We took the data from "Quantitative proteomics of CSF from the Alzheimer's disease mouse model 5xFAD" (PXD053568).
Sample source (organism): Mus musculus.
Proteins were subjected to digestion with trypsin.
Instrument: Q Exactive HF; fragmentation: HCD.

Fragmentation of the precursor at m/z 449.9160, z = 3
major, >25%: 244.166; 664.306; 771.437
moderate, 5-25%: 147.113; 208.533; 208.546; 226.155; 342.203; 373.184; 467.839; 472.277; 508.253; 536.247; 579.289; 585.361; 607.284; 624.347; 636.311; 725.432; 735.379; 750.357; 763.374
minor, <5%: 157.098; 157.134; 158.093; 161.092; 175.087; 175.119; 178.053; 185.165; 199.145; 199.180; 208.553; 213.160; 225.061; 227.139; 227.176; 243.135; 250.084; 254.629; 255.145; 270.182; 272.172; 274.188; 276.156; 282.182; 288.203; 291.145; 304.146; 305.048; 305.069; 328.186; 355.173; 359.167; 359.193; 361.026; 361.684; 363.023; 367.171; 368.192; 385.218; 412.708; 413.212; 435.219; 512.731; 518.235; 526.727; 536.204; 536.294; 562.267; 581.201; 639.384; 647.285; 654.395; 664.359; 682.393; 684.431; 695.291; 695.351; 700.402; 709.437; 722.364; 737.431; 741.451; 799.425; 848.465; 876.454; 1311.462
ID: RESYAGVILDPK (confidence 99%)
Chemical formula: C60H98N16O19; Calculated mass: 1346.7194 Da; Share of listed intensity explained: 51%; Bonds covered: 9 of 11; Protein: Complement C5 (C5, P06684); Protein's organism: Mus musculus
Assignments: 147.113 is y1 | 157.098 is GV internal | 185.165 is VI-CO internal | 199.180 is IL-CO internal | 213.160 is VI internal | 226.155 is y2-H2O | 227.139 is y2-NH3 | 227.176 is IL internal | 244.166 is y2 | 270.182 is GVI internal | 304.146 is b5^2 | 342.203 is ILD internal | 355.173 is b3-H2O | 359.193 is y3 | 373.184 is b3 | 472.277 is y4 | 508.253 is a4 | 518.235 is b4-H2O | 536.247 is b4 | 579.289 is a5 | 585.361 is y5 | 607.284 is b5 | 636.311 is a6 | 647.285 is b6-NH3 | 664.306 is b6 | 684.431 is y6 | 735.379 is a7 | 741.451 is y7 | 763.374 is b7 | 848.465 is a8 | 876.454 is b8